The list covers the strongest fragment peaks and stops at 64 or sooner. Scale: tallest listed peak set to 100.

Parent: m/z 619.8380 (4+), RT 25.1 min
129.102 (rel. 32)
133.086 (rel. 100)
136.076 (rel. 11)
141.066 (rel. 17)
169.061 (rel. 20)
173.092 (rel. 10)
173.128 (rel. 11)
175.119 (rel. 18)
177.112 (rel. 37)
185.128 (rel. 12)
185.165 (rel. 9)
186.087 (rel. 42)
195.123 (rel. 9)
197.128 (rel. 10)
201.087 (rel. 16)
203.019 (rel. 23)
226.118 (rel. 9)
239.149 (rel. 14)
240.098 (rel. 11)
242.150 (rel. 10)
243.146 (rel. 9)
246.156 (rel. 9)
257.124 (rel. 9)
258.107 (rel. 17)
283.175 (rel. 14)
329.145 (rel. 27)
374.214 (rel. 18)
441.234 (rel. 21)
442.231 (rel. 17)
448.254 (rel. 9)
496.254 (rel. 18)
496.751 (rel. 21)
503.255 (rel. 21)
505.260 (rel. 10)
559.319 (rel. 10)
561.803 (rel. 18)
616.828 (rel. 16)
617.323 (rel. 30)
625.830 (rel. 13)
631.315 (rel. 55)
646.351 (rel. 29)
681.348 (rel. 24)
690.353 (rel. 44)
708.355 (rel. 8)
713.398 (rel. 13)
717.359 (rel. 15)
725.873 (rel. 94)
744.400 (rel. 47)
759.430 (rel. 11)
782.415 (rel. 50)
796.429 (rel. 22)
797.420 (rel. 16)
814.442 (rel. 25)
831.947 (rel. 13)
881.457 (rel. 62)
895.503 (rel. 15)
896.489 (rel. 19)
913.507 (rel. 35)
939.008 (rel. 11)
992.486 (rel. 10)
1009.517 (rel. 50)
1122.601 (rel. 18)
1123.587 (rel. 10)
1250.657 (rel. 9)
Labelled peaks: 175.119: y1 | 246.156: y2 | 374.214: y3 | 503.255: y4 | 631.315: y5 | 744.400: y6 | 881.457: y7 | 441.234: y7++ | 1009.517: y8 | 505.260: y8++ | 1122.601: y9 | 561.803: y9++ | 1250.657: y10 | 625.830: y10++ | 690.353: y11++ | 725.873: y12++ | 782.415: y13++ | 831.947: y14++ | 939.008: y16++ | 186.087: b2 | 257.124: b3 | 713.398: b7 | 814.442: b8 | 913.507: b9 | 992.486: y8-NH3 | 496.254: y8-H2O++ | 496.751: y8-NH3++ | 616.828: y10-H2O++ | 617.323: y10-NH3++ | 681.348: y11-H2O++ | 717.359: y12-NH3++ | 169.061: b2-NH3 | 240.098: b3-NH3 | 796.429: b8-H2O | 797.420: b8-NH3 | 895.503: b9-H2O | 896.489: b9-NH3 | 448.254: b9-H2O++ | 173.092: internal AT | 185.128: internal IA | 201.087: internal AE | 242.150: internal QI | 243.146: internal NK | 258.107: internal EQ | 329.145: internal AEQ | 442.231: internal IAEQ
Candidate peptides:
  ANATNKLTVIAEQIQHLQEQAR (prob. 0.99)
PTMs: none; Molecular formula: C105H178N34O35; Mass error: +1.4 ppm; Matched intensity: 75%; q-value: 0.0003; Protein match: Uncharacterized protein C1orf50 homolog (Q5EBG8); Position in protein: 72-93

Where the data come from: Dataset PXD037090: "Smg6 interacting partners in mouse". The biological material was derived from Mus musculus. Experimental condition: material: testis lysate; treatment: immunoprecipitation with anti-SMG7. The digestion used trypsin. Spectra from LTQ Orbitrap Elite, fragmentation method HCD.